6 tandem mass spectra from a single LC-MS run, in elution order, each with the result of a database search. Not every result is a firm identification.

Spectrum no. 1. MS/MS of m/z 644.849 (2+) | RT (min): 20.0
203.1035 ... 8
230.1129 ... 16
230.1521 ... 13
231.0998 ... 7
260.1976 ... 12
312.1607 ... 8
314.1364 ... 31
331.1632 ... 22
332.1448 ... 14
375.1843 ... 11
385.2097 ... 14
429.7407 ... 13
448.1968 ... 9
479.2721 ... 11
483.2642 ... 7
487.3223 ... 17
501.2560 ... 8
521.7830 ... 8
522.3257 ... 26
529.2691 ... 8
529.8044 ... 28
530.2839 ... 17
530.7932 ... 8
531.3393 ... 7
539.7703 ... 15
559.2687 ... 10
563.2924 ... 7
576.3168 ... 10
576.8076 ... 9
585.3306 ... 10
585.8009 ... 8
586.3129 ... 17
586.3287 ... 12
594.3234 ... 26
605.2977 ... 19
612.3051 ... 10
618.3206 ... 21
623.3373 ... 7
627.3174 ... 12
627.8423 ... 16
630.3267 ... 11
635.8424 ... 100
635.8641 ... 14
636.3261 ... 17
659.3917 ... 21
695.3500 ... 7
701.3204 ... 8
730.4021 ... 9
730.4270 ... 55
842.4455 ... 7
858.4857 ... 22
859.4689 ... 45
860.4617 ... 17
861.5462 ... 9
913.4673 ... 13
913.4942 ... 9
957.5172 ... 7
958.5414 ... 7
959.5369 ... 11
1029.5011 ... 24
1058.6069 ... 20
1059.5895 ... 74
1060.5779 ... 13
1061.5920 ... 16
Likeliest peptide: TQTVQ(+0.98)AHYVLK
Certainty: likely
Also possible: TQ(+0.98)TVQAHYVLK (unlikely)
Same sequence; the site is what is uncertain.
Assigned peaks (first sequence): 230.1129 b2, 260.1976 y2, 314.1364 b3-17, 331.1632 b3, 375.1843 b7-18^2, 521.7830 y9-17^2, 522.3257 y4, 559.2687 b5, 563.2924 b10-17^2, 585.3306 y10-18^2, 585.8009 y10-17^2, 594.3234 y10^2, 612.3051 b6-18, 635.8424 precursor-18^2, 636.3261 precursor-17^2, 659.3917 y5, 730.4270 y6, 842.4455 y7-17, 859.4689 y7, 958.5414 y8, 1029.5011 b9, 1059.5895 y9

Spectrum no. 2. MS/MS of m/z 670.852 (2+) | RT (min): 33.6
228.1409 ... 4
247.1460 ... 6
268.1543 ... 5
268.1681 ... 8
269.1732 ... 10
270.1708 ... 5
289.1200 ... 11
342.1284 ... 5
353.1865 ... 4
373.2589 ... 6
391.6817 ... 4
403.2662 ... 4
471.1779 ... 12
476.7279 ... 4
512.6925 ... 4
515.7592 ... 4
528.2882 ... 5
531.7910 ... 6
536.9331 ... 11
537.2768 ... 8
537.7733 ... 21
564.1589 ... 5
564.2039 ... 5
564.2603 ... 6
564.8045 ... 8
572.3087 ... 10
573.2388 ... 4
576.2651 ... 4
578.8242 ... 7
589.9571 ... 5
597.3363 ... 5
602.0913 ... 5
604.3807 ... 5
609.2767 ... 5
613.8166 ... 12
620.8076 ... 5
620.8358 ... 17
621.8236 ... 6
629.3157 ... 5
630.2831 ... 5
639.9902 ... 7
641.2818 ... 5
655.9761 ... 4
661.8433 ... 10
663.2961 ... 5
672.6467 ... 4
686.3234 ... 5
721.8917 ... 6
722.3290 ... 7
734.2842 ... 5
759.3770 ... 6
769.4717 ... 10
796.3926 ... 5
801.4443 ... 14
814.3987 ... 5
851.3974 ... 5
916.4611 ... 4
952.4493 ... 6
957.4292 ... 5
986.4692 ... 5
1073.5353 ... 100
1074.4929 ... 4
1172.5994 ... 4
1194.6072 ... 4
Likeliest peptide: PAVPEDETLIEK
Certainty: unlikely
Also possible: n/a
Assigned peaks: 268.1681 b3, 342.1284 int(PED), 537.2768 y9^2, 609.2767 b6, 613.8166 y11-17^2, 661.8433 precursor-18^2, 952.4493 b9, 1073.5353 y9, 1172.5994 y10, 1194.6072 b11

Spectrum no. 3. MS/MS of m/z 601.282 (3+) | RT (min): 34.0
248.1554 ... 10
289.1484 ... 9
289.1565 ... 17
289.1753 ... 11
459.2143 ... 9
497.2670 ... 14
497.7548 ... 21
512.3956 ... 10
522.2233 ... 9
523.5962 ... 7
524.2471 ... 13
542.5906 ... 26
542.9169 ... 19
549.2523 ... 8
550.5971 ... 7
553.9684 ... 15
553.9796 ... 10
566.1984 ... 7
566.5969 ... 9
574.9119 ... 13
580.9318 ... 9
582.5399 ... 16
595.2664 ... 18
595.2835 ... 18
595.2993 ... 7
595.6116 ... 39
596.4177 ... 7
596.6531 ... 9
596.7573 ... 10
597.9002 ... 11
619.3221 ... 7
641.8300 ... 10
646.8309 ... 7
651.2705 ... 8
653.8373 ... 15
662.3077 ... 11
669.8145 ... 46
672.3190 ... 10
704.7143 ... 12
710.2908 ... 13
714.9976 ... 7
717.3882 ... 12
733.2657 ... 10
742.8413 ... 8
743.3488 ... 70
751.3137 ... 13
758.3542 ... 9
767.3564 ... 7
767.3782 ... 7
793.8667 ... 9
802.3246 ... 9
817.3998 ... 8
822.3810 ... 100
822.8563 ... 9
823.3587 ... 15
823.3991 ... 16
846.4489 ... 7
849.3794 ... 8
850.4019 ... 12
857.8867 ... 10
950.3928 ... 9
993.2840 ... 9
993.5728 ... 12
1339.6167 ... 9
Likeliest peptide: SAGTFSEEFQ(+0.98)VDEAKR
Certainty: likely
Also possible: n/a
Assigned peaks: 595.2835 precursor-18^3, 595.6116 precursor-17^3, 669.8145 y11^2, 717.3882 y6, 743.3488 y12^2, 793.8667 y13^2, 822.3810 y14^2, 849.3794 y15-17^2, 857.8867 y15^2

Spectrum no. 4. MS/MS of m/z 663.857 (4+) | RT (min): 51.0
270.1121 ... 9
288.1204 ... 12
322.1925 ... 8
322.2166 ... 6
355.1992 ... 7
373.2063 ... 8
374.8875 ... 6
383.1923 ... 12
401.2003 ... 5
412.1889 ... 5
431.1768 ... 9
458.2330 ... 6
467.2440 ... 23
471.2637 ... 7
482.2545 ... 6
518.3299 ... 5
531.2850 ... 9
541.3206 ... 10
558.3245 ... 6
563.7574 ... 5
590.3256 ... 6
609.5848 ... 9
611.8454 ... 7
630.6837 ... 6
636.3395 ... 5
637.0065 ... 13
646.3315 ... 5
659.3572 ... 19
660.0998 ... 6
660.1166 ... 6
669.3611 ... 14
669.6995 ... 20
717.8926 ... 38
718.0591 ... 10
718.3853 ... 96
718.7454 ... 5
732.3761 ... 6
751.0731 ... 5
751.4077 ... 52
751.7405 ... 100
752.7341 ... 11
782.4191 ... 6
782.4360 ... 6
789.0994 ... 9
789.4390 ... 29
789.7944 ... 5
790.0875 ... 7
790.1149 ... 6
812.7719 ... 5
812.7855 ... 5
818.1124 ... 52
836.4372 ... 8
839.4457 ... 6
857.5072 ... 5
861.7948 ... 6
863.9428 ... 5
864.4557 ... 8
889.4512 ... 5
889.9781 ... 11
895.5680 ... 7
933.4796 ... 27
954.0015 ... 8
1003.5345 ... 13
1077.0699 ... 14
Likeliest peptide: AESLVFVQTDKPIYKPGQTVQ(+0.98)FR
Certainty: possible
Also possible: AESLVFVQTDKPIYKPGQ(+0.98)TVQFR (possible)
Same sequence; the site is what is uncertain.
Assigned peaks (first sequence): 270.1121 b3-18, 288.1204 b3, 322.1925 y2, 373.2063 a4, 383.1923 b4-18, 401.2003 b4, 458.2330 y8-18^2, 467.2440 y8^2, 482.2545 b5-18, 531.2850 y9^2, 636.3395 y16^3, 659.3572 precursor-18^4, 669.3611 y11^2, 717.8926 y12^2, 718.3853 y18^3, 751.4077 y19^3, 751.7405 y19^3 isotope, 789.0994 y20^3, 818.1124 y21^3, 836.4372 y7, 839.4457 y14^2, 889.9781 y15^2, 933.4796 y8, 954.0015 y16^2, 1003.5345 y17^2, 1077.0699 y18^2

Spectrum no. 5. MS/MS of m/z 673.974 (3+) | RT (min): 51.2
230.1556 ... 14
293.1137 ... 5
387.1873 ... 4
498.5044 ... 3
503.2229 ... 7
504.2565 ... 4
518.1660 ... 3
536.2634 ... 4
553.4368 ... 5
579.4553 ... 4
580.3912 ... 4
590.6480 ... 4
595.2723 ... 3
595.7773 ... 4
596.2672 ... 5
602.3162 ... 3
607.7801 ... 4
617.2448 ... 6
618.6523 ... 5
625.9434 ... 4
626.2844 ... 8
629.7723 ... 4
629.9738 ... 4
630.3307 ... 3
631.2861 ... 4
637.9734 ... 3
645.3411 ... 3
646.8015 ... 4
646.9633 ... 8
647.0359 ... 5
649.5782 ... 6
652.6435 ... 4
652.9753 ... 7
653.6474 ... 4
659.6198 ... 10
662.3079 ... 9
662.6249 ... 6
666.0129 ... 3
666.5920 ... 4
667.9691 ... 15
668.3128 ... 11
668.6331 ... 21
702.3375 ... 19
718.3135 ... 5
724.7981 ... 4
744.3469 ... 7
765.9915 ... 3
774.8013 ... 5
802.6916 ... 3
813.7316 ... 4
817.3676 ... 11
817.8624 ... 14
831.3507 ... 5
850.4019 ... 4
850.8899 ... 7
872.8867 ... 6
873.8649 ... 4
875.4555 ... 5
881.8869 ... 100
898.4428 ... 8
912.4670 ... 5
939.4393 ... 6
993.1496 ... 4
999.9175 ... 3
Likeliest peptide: (+57.02)-SLEDDIRSDTSFM(+15.99)FQR
Certainty: possible
Also possible: n/a
Assigned peaks: 387.1873 b3, 595.2723 b10^2, 595.7773 b10^2 isotope, 617.2448 b5, 629.7723 b11-18^2, 652.6435 precursor-64^3, 652.9753 precursor-64^3 isotope, 667.9691 precursor-18^3, 702.3375 y11^2, 744.3469 y5, 817.3676 y13^2, 817.8624 y13^2 isotope, 872.8867 y14-18^2, 881.8869 y14^2

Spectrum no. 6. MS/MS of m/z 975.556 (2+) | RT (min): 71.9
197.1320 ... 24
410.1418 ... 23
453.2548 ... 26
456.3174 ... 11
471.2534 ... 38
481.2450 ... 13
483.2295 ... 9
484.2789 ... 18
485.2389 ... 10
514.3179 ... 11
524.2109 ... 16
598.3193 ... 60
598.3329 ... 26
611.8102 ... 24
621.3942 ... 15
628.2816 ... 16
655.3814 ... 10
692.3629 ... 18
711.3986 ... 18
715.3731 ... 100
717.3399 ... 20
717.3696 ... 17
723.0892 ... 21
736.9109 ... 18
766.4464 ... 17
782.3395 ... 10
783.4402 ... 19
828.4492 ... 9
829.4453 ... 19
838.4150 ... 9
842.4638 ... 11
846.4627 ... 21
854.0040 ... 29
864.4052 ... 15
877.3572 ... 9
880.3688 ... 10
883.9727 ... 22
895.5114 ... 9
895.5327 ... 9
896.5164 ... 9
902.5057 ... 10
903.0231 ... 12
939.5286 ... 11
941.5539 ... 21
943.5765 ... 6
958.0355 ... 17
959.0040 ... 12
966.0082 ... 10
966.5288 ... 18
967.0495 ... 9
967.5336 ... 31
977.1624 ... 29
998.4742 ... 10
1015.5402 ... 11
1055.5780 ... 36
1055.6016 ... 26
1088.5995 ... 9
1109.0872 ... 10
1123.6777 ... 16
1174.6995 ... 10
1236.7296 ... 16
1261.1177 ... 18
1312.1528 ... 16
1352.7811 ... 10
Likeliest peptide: QLEQVIAINLLPSRDIQ
Certainty: possible
Also possible: n/a
Assigned peaks: 481.2450 b4-18, 598.3193 b5, 711.3986 b6, 715.3731 y6, 828.4492 y7, 846.4627 y15-17^2, 895.5327 b8, 902.5057 b16^2, 903.0231 y16-17^2, 941.5539 y8, 966.5288 precursor-18^2, 967.0495 precursor-17^2, 1055.5780 y9, 1352.7811 y12

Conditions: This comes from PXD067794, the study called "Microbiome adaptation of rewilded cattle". The analysed material came from Bos taurus. The digestion used trypsin. The experiment used timsTOF Pro as its mass spectrometer.